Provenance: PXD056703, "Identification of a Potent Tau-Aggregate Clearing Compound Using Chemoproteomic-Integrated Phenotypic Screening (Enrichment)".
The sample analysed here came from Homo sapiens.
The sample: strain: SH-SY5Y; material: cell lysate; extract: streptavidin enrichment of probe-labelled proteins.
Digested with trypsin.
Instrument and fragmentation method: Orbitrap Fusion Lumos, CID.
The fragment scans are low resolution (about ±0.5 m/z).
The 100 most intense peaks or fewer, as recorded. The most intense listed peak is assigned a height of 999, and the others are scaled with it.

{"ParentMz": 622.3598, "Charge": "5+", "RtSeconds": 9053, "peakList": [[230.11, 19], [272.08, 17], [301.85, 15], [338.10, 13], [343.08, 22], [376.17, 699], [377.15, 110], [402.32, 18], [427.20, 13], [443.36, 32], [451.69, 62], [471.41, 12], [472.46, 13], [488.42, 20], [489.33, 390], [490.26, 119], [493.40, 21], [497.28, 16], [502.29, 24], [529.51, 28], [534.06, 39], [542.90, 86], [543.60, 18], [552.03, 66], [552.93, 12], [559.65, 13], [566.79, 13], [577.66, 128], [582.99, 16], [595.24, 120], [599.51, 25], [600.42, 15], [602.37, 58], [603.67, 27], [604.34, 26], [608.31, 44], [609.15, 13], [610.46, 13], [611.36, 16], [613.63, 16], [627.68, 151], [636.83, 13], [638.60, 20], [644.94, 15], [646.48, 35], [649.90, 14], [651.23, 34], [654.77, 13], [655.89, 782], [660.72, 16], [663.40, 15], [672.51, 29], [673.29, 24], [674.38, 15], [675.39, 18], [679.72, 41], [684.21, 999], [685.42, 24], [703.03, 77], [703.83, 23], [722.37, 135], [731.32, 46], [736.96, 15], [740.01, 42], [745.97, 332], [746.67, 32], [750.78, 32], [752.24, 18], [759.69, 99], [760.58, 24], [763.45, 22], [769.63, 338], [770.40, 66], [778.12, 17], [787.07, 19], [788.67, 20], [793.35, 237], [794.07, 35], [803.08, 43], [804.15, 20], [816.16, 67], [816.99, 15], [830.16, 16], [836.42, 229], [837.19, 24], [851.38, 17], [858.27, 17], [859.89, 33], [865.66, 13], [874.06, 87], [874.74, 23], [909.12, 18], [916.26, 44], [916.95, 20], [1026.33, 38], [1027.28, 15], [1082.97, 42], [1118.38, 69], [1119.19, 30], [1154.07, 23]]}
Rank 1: SK(tmt)DDQVTVIGAGVTLHEALAAAELLK(tmt)
Estimated probability: 0.99
Modifications: a TMT 6/10/11-plex tag on K2 and a TMT 6/10/11-plex tag on K26 | Precursor mass error: -0.6 ppm | Cleavages seen: 10 of 25 | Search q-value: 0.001 | Taxon: Homo sapiens | Neutral mass: 3106.763 Da
Interpreted peaks: y1 376.17; y1 13C 377.15; b6 2+ 451.69; y2 489.33; y2 13C 490.26; b7 2+ 502.29; b8-H2O 2+ 542.90; y3 602.37; b9 2+ 608.31; b19 3+ 722.37; b20 3+ 745.97; b21 3+ 769.63; b22 3+ 793.35; b23 3+ 836.42; b24 3+ or y15-H2O 2+ 874.06